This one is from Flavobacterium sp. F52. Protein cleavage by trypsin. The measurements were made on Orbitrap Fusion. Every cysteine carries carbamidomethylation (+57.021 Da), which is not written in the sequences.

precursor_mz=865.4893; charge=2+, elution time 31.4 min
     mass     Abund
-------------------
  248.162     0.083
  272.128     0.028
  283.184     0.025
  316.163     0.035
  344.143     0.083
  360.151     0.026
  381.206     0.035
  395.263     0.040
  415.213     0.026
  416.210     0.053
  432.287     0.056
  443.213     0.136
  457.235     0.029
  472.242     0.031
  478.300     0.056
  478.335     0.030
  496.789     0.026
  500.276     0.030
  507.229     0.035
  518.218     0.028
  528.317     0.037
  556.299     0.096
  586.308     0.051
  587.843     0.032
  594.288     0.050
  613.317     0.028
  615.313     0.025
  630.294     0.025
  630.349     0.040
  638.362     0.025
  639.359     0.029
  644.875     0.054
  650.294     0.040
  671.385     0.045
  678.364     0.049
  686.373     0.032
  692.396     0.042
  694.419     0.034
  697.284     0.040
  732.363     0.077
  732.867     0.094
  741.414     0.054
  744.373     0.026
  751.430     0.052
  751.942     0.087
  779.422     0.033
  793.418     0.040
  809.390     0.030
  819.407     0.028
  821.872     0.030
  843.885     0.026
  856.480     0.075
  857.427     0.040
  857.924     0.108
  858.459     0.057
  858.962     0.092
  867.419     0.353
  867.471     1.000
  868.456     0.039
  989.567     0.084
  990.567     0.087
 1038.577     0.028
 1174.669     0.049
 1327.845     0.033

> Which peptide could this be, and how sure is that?
VEDVIGKPLSPYAITK
Estimated probability: 99%

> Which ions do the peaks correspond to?
y2 at 248.162, b3 at 344.143, y4 at 432.287, b4 at 443.213, b5 at 556.299, y11(2+) at 587.843, b6 at 613.317, y6 at 692.396, b7 at 741.414, y14(2+) at 751.430, y7 at 779.422, p-H2O(2+) at 856.480, y9 at 989.567, y9+i at 990.567, b10 at 1038.577, y11 at 1174.669

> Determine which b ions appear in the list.
b3, b4, b5, b6, b7 and b10.

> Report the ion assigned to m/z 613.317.
The ion b6 accounts for m/z 613.317: the first 6 residues (VEDVIG), charge 1+.

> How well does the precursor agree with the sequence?
Calculation gives m/z 865.4904, hence an error of -1.2 ppm.

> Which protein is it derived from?
UDP-N-acetylglucosamine 4-epimerase (SAMN02927916_3608, A0ABY0LZN8, Flavobacterium anhuiense), residues 139 to 154; the same sequence is also encoded elsewhere (other genes: 2).